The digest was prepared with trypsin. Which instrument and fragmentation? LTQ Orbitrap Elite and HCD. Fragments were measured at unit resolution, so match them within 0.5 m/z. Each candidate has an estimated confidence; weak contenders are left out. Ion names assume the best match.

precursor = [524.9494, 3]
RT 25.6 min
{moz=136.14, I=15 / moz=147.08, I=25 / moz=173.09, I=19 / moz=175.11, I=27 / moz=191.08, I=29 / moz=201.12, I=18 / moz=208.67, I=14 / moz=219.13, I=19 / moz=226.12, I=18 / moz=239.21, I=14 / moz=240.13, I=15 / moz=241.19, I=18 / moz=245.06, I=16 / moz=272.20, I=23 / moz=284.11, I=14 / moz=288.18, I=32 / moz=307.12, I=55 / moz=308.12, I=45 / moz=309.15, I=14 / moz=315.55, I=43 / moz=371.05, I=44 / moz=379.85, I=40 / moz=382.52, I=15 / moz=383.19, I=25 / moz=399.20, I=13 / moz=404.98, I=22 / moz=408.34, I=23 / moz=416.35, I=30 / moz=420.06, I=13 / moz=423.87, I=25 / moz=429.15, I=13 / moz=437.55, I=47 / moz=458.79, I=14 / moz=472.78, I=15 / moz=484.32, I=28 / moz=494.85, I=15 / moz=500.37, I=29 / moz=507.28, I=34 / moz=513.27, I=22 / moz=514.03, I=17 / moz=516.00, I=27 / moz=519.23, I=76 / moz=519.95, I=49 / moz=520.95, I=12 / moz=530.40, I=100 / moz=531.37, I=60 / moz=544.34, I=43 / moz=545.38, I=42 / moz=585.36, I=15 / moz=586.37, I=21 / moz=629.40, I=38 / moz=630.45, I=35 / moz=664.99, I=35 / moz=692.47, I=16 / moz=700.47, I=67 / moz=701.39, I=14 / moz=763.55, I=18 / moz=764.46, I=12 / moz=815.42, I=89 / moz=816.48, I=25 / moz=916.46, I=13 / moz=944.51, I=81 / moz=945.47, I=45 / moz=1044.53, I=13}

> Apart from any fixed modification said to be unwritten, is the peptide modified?
None to report.

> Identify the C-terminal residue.
R = arginine.

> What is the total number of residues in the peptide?
Its length is 13 residues.

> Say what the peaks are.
[(175.11, "y1 +R"), (288.18, "y2 +I"), (416.35, "y3 +K"), (208.67, "y3^2"), (530.40, "y4 +N"), (629.40, "y5 +V"), (379.85, "y6^2 +E"), (437.55, "y7^2 +D"), (494.85, "y8^2 +D"), (484.32, "b4"), (585.36, "b5 +T"), (815.42, "b7 +DD"), (408.34, "b7^2"), (944.51, "b8 +E"), (472.78, "b8^2"), (239.21, "b2-NH3"), (513.27, "b9-H2O^2 or y4-NH3"), (519.23, "p-H2O^3"), (816.48, "b7 isotope"), (945.47, "b8 isotope")]

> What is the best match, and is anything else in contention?
VRDLTDDEVNKIR
Confidence: 99%